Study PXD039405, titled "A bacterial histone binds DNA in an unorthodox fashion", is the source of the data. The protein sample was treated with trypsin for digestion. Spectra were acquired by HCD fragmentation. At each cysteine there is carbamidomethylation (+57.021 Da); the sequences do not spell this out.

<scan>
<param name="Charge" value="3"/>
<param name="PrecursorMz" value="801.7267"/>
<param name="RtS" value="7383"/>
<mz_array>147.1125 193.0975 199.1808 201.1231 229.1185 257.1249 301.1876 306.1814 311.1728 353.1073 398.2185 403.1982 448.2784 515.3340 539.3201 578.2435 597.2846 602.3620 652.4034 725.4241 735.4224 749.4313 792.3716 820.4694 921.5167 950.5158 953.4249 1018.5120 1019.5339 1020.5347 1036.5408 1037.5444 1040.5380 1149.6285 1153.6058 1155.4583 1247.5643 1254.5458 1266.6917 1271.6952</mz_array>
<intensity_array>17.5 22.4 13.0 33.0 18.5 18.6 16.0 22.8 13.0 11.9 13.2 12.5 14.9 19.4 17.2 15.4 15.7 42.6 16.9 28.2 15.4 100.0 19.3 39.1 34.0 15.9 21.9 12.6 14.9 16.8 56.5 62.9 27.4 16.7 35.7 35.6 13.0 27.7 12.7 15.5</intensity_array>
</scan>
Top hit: FIHYGM(ox)TSSDVLDTAFSLQVR 99%
Chemical formula: C107H163N27O34S
Calculated monoisotopic mass: 2402.1576 Da
Mass error: +0.3 ppm
Stretches of unproven order: F1-H3, Y4-S8, S9-D10, L18-R21
Peak assignments: 515.3340: y4, 602.3620: y5, 749.4313: y6, 820.4694: y7, 921.5167: y8, 1036.5408: y9, 1149.6285: y10, 398.2185: b3, 953.4249: b8, 578.2435: b10++, 1254.5458: b11, 201.1231: SL internal, 229.1185: LD internal, 1037.5444: y9 M+1